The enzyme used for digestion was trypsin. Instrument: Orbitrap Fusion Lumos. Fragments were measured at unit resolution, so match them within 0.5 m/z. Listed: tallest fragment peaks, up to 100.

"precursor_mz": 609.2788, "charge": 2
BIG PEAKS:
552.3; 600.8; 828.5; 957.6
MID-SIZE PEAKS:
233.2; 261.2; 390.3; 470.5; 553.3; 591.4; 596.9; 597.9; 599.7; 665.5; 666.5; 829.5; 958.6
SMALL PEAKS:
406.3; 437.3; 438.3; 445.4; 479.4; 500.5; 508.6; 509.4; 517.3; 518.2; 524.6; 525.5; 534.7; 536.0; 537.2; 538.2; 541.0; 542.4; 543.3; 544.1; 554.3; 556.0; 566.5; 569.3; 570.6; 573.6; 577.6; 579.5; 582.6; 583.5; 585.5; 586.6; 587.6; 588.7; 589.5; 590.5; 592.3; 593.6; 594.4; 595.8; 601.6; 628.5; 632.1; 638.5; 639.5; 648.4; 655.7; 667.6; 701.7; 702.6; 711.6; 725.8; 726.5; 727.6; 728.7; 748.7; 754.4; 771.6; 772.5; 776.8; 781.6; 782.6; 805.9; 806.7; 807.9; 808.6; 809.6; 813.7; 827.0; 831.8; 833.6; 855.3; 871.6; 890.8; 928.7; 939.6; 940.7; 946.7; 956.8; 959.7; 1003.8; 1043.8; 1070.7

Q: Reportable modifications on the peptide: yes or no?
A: Yep: oxidation on M7.

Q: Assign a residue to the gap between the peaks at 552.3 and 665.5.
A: Gap 113.2: leucine or isoleucine (L/I), residue mass 113.1.

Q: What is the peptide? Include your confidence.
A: FLEYLDM(ox)DR
Assignment confidence: very strong, 99%

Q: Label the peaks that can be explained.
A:
233.2,a2+
261.2,b2+
390.3,b3+
437.3,y3+
438.3,y3+ isotope
470.5,y7-H2O++
479.4,y7++
552.3,y4+
665.5,y5+
666.5,b5+
667.6,b5+ isotope
781.6,b6+
782.6,b6+ isotope
828.5,y6+
829.5,y6+ isotope
957.6,y7+
958.6,y7+ isotope

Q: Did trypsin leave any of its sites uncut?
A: None were missed.

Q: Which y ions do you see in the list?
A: y3, y4, y5, y6 and y7.

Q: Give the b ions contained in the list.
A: b2, b3, b5 and b6.

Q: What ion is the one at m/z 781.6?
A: That peak, m/z 781.6, is b6+: the first 6 residues (FLEYLD), charge 1+.